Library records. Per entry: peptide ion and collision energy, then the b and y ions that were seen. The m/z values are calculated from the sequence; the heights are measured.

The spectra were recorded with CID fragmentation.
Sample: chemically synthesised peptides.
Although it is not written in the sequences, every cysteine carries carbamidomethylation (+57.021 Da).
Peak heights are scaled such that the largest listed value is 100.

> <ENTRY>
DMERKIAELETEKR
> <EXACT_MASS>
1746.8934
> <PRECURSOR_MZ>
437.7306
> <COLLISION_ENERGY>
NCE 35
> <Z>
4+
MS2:
- 501.283 = 100% <y12^3>
- 458.268 = 79% <y11^3>
- 488.259 = 61% <y8^2>
- 387.202 = 33% <b6^2>
- 544.801 = 30% <y9^2>
- 544.963 = 30% <y13^3>
- 388.219 = 30% <y6^2>
- 267.156 = 29% <y4^2>
- 533.304 = 27% <y4>
- 452.740 = 26% <y7^2>
- 303.214 = 24% <y2>
- 660.313 = 22% <b5>
- 432.257 = 21% <y3>
- 608.306 = 14% <b10^2>
- 608.848 = 14% <y10^2>
- 175.119 = 13% <y1>
- 363.536 = 13% <y9^3>
- 376.117 = 13% <b3>
- 406.235 = 13% <y10^3>
- 247.075 = 12% <b2>
- 543.784 = 11% <b9^2>
- 487.242 = 11% <b8^2>
- 662.347 = 10% <y5>
- 330.660 = 6% <b5^2>
- 532.218 = 6% <b4>
- 482.570 = 5% <b12^3>
- 775.431 = 4% <y6>
- 658.829 = 3% <b11^2>
- 331.677 = 3% <y5^2>
- 723.351 = 2% <b12^2>
- 325.164 = 2% <b8^3>
- 302.163 = 2% <y7^3>
- 216.632 = 2% <y3^2>
- 152.111 = 1% <y2^2>
- 220.776 = 1% <b5^3>
- 221.454 = 1% <y5^3>
- 773.397 = 1% <b6>
- 266.613 = 1% <b4^2>
- 259.148 = 1% <y6^3>
- 904.473 = 1% <y7>
- 787.398 = 1% <b13^2>
- 975.511 = 1% <y8>
- 282.150 = 1% <b7^3>
- 844.435 = 1% <b7>
- 751.420 = 1% <y12^2>
- 973.477 = 1% <b8>
- 1086.561 = 1% <b9>

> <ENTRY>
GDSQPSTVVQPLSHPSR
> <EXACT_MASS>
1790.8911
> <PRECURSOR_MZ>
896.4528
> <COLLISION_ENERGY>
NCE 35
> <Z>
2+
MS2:
- 793.432 = 100% <y7>
- 702.883 = 95% <y13^2>
- 810.429 = 69% <y15^2>
- 1020.559 = 54% <y9>
- 921.490 = 47% <y8>
- 1404.759 = 34% <y13>
- 1433.702 = 19% <b14>
- 1119.627 = 19% <y10>
- 359.204 = 18% <y3>
- 999.474 = 17% <b10>
- 583.295 = 14% <y5>
- 496.263 = 14% <y4>
- 871.416 = 11% <b9>
- 772.347 = 10% <b8>
- 1220.675 = 8% <y11>
- 1296.643 = 6% <b13>
- 1307.707 = 6% <y12>
- 696.379 = 4% <y6>
- 1209.611 = 4% <b12>
- 766.913 = 3% <y14^2>
- 673.279 = 2% <b7>
- 809.397 = 2% <b16^2>
- 610.841 = 2% <y11^2>
- 485.199 = 1% <b5>
- 572.231 = 1% <b6>
- 867.942 = 1% <y16^2>
- 1617.787 = 1% <b16>
- 654.357 = 1% <y12^2>
- 388.146 = 1% <b4>
- 1530.755 = 1% <b15>
- 1096.527 = 1% <b11>
- 560.317 = 1% <y10^2>
- 510.783 = 1% <y9^2>
- 717.355 = 1% <b14^2>
- 260.088 = 1% <b3>
- 262.151 = 1% <y2>
- 765.881 = 1% <b15^2>
- 461.249 = 1% <y8^2>
- 1619.850 = 1% <y15>

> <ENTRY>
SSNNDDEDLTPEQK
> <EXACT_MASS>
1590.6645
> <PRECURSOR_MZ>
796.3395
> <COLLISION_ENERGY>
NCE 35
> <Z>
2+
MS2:
- 501.267 = 100% <y4>
- 1091.412 = 33% <b10>
- 602.314 = 32% <y5>
- 1074.495 = 26% <y9>
- 990.365 = 10% <b9>
- 830.425 = 7% <y7>
- 715.398 = 5% <y6>
- 1189.522 = 4% <y10>
- 709.307 = 4% <y12^2>
- 959.468 = 4% <y8>
- 877.281 = 4% <b8>
- 275.171 = 3% <y2>
- 518.184 = 3% <b5>
- 762.254 = 2% <b7>
- 1303.565 = 2% <y11>
- 633.211 = 2% <b6>
- 1317.508 = 2% <b12>
- 1445.566 = 2% <b13>
- 403.157 = 1% <b4>
- 404.214 = 1% <y3>
- 752.824 = 1% <y13^2>
- 1188.465 = 1% <b11>
- 289.114 = 1% <b3>
- 652.286 = 1% <y11^2>
- 595.265 = 1% <y10^2>
- 1417.608 = 1% <y12>

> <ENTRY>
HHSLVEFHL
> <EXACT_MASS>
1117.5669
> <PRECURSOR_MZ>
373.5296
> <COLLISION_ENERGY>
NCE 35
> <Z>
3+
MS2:
- 545.272 = 100% <y4>
- 475.241 = 80% <b4>
- 644.340 = 58% <y5>
- 322.674 = 54% <y5^2>
- 287.658 = 42% <b5^2>
- 352.180 = 33% <b6^2>
- 416.229 = 31% <y3>
- 238.124 = 28% <b4^2>
- 362.157 = 27% <b3>
- 494.243 = 22% <b8^2>
- 275.125 = 19% <b2>
- 132.102 = 12% <y1>
- 574.310 = 11% <b5>
- 269.161 = 9% <y2>
- 181.582 = 8% <b3^2>
- 422.732 = 3% <y7^2>
- 425.714 = 2% <b7^2>
- 379.216 = 1% <y6^2>
- 850.421 = 1% <b7>
- 138.066 = 1% <b2^2>
- 703.352 = 1% <b6>
- 757.424 = 1% <y6>
- 491.261 = 1% <y8^2>
- 844.456 = 1% <y7>

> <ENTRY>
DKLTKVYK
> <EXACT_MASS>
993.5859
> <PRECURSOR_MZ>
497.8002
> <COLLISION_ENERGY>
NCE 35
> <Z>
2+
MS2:
- 440.287 = 100% <y7^2>
- 751.471 = 81% <y6>
- 638.387 = 51% <y5>
- 848.488 = 29% <b7>
- 244.129 = 20% <b2>
- 357.213 = 19% <b3>
- 458.261 = 19% <b4>
- 310.176 = 15% <y2>
- 685.424 = 14% <b6>
- 537.340 = 12% <y4>
- 409.245 = 11% <y3>
- 586.356 = 9% <b5>
- 147.113 = 7% <y1>
- 376.239 = 5% <y6^2>
- 343.216 = 5% <b6^2>
- 269.173 = 1% <y4^2>
- 879.566 = 1% <y7>
- 319.697 = 1% <y5^2>

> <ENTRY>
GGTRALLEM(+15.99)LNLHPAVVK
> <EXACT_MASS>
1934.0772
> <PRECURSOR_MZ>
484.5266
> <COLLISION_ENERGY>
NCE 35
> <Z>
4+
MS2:
- 633.847 = 100% <y11^2>
- 569.326 = 74% <y10^2>
- 690.389 = 43% <y12^2>
- 495.808 = 30% <y9^2>
- 460.595 = 30% <y12^3>
- 439.266 = 23% <y8^2>
- 422.901 = 22% <y11^3>
- 473.245 = 21% <b9^2>
- 556.320 = 20% <b6>
- 607.685 = 20% <y16^3>
- 335.206 = 18% <b7^2>
- 669.404 = 15% <b7>
- 399.727 = 13% <b8^2>
- 379.886 = 10% <y10^3>
- 372.199 = 7% <b4>
- 278.664 = 7% <b6^2>
- 513.340 = 6% <y5>
- 596.998 = 6% <b17^3>
- 529.787 = 5% <b10^2>
- 382.245 = 4% <y7^2>
- 443.236 = 4% <b5>
- 521.969 = 4% <y14^3>
- 650.398 = 3% <y6>
- 798.447 = 3% <b8>
- 586.808 = 3% <b11^2>
- 257.173 = 2% <y5^2>
- 574.003 = 2% <y15^3>
- 498.290 = 2% <y13^3>
- 530.952 = 2% <b15^3>
- 643.350 = 2% <b12^2>
- 763.482 = 1% <y7>
- 711.880 = 1% <b13^2>
- 345.250 = 1% <y3>
- 416.287 = 1% <y4>
- 330.875 = 1% <y9^3>
- 293.180 = 1% <y8^3>
- 507.273 = 1% <b14^3>
- 246.181 = 1% <y2>
- 217.471 = 1% <y6^3>
- 877.525 = 1% <y8>
- 746.931 = 1% <y13^2>
- 782.450 = 1% <y14^2>
- 147.113 = 1% <y1>
- 945.482 = 1% <b9>
- 173.128 = 1% <y3^2>
- 222.122 = 1% <b5^2>
- 216.098 = 1% <b3>
- 990.609 = 1% <y9>
- 760.406 = 1% <b14^2>
- 860.501 = 1% <y15^2>
- 939.535 = 1% <y17^2>

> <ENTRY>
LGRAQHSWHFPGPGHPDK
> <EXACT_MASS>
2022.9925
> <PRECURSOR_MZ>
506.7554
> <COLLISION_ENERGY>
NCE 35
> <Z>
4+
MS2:
- 610.807 = 100% <b10^2>
- 402.704 = 94% <y8^2>
- 537.273 = 93% <b9^2>
- 500.237 = 64% <y13^3>
- 626.636 = 44% <b17^3>
- 555.943 = 39% <b15^3>
- 407.541 = 34% <b10^3>
- 458.899 = 33% <b12^3>
- 804.400 = 30% <y8>
- 359.193 = 25% <y3>
- 476.238 = 20% <y9^2>
- 681.323 = 19% <y12^2>
- 496.251 = 18% <y4>
- 398.251 = 17% <b4>
- 650.326 = 16% <y6>
- 687.844 = 16% <b12^2>
- 491.250 = 16% <b13^3>
- 637.643 = 15% <y17^3>
- 637.807 = 15% <y11^2>
- 659.334 = 14% <b11^2>
- 375.704 = 14% <b7^2>
- 764.881 = 13% <b14^2>
- 588.294 = 13% <b16^3>
- 439.892 = 12% <b11^3>
- 553.273 = 12% <y5>
- 325.666 = 12% <y6^2>
- 332.188 = 11% <b6^2>
- 707.347 = 11% <y7>
- 663.369 = 11% <b6>
- 425.540 = 9% <y11^3>
- 544.767 = 9% <y10^2>
- 526.310 = 8% <b5>
- 363.514 = 7% <y10^3>
- 262.140 = 6% <y2>
- 354.177 = 5% <y7^2>
- 358.518 = 5% <b9^3>
- 736.371 = 5% <b13^2>
- 750.401 = 5% <b7>
- 833.411 = 5% <b15^2>
- 327.214 = 4% <b3>
- 248.629 = 4% <y4^2>
- 147.113 = 3% <y1>
- 185.096 = 3% <y5^3>
- 936.480 = 3% <b8>
- 566.603 = 3% <y15^3>
- 217.447 = 3% <y6^3>
- 277.140 = 2% <y5^2>
- 180.100 = 2% <y3^2>
- 849.400 = 1% <y15^2>
- 927.451 = 1% <y16^2>
- 166.089 = 1% <y4^3>
- 268.805 = 1% <y8^3>
- 939.451 = 1% <b17^2>
- 171.113 = 1% <b2>
- 510.257 = 1% <b14^3>
- 263.658 = 1% <b5^2>
- 1073.539 = 1% <b9>
- 164.111 = 1% <b3^2>

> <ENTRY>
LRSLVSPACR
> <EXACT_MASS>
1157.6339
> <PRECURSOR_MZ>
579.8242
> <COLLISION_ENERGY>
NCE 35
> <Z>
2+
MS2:
- 889.456 = 100% <y8>
- 590.271 = 54% <y5>
- 656.409 = 40% <b6>
- 689.340 = 37% <y6>
- 824.499 = 37% <b8>
- 503.239 = 35% <y4>
- 569.377 = 32% <b5>
- 802.424 = 31% <y7>
- 984.530 = 22% <b9>
- 270.192 = 21% <b2>
- 523.282 = 13% <y9^2>
- 175.119 = 10% <y1>
- 357.224 = 9% <b3>
- 470.309 = 8% <b4>
- 753.462 = 4% <b7>
- 412.753 = 4% <b8^2>
- 335.150 = 3% <y2>
- 406.187 = 3% <y3>
- 377.235 = 3% <b7^2>
- 492.768 = 2% <b9^2>
- 328.708 = 1% <b6^2>
- 345.174 = 1% <y6^2>
- 285.192 = 1% <b5^2>
- 445.232 = 1% <y8^2>
- 1045.557 = 1% <y9>

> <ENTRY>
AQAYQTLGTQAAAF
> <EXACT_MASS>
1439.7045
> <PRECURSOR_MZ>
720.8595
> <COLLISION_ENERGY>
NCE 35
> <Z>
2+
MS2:
- 665.325 = 100% <y7>
- 776.394 = 85% <b7>
- 879.457 = 27% <y9>
- 562.262 = 25% <b5>
- 1204.596 = 25% <b12>
- 778.409 = 17% <y8>
- 663.310 = 17% <b6>
- 934.463 = 15% <b9>
- 1062.521 = 13% <b10>
- 1133.559 = 12% <b11>
- 1007.516 = 11% <y10>
- 507.256 = 10% <y5>
- 379.198 = 8% <y4>
- 237.123 = 8% <y2>
- 434.203 = 7% <b4>
- 1170.579 = 7% <y11>
- 833.415 = 7% <b8>
- 608.304 = 6% <y6>
- 1275.633 = 5% <b13>
- 271.140 = 3% <b3>
- 308.160 = 3% <y3>

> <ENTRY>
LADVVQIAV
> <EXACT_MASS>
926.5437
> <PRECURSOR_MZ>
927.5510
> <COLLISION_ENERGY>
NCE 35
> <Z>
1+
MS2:
- 739.435 = 100% <b7>
- 810.472 = 80% <b8>
- 626.351 = 22% <b6>
- 498.292 = 5% <b5>
- 430.266 = 4% <y4>
- 399.224 = 2% <b4>
- 529.334 = 2% <y5>
- 628.403 = 1% <y6>
- 300.155 = 1% <b3>
- 743.430 = 1% <y7>
- 302.207 = 1% <y3>
- 814.467 = 1% <y8>

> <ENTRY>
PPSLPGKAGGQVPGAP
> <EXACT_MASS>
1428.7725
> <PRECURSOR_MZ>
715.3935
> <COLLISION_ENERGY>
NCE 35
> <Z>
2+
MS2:
- 657.862 = 100% <b15^2>
- 1089.605 = 66% <b12>
- 341.182 = 26% <y4>
- 395.229 = 16% <b4>
- 622.343 = 16% <b14^2>
- 1035.558 = 10% <y12>
- 666.867 = 7% <y15^2>
- 545.306 = 4% <b12^2>
- 990.537 = 4% <b11>
- 593.833 = 3% <b13^2>
- 677.398 = 3% <b7>
- 282.145 = 3% <b3>
- 440.250 = 2% <y5>
- 492.282 = 2% <b5>
- 618.341 = 2% <y14^2>
- 549.303 = 2% <b6>
- 748.435 = 2% <b8>
- 568.309 = 2% <y6>
- 625.330 = 1% <y7>
- 495.772 = 1% <b11^2>
- 1186.658 = 1% <b13>
- 805.457 = 1% <b9>
- 862.478 = 1% <b10>
- 938.505 = 1% <y11>
- 753.389 = 1% <y9>
- 1148.642 = 1% <y13>
- 1235.674 = 1% <y14>
- 518.283 = 1% <y12^2>
- 244.129 = 1% <y3>
- 441.246 = 1% <y10^2>
- 682.352 = 1% <y8>
- 1243.679 = 1% <b14>
- 881.484 = 1% <y10>
- 403.232 = 1% <b9^2>
- 1314.716 = 1% <b15>
- 1332.727 = 1% <y15>

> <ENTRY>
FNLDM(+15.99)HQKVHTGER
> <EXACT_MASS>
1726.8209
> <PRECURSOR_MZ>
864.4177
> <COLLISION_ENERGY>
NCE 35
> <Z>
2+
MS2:
- 599.290 = 100% <y5>
- 619.807 = 100% <y10^2>
- 698.358 = 68% <y6>
- 826.453 = 44% <y7>
- 954.512 = 41% <y8>
- 462.231 = 29% <y4>
- 1091.570 = 28% <y9>
- 902.383 = 21% <b7>
- 1030.477 = 19% <b8>
- 1129.546 = 19% <b9>
- 1553.717 = 16% <b13>
- 774.324 = 13% <b6>
- 361.183 = 12% <y3>
- 677.320 = 10% <y11^2>
- 1266.605 = 10% <b10>
- 733.862 = 10% <y12^2>
- 1238.606 = 9% <y10>
- 490.230 = 7% <b4>
- 546.289 = 7% <y9^2>
- 777.362 = 6% <b13^2>
- 637.265 = 5% <b5>
- 1367.652 = 5% <b11>
- 262.119 = 4% <b2>
- 684.330 = 3% <b11^2>
- 375.203 = 3% <b3>
- 1466.717 = 2% <y12>
- 1353.633 = 2% <y11>
- 477.759 = 2% <y8^2>
- 565.277 = 2% <b9^2>
- 304.162 = 2% <y2>
- 1424.674 = 1% <b12>
- 413.730 = 1% <y7^2>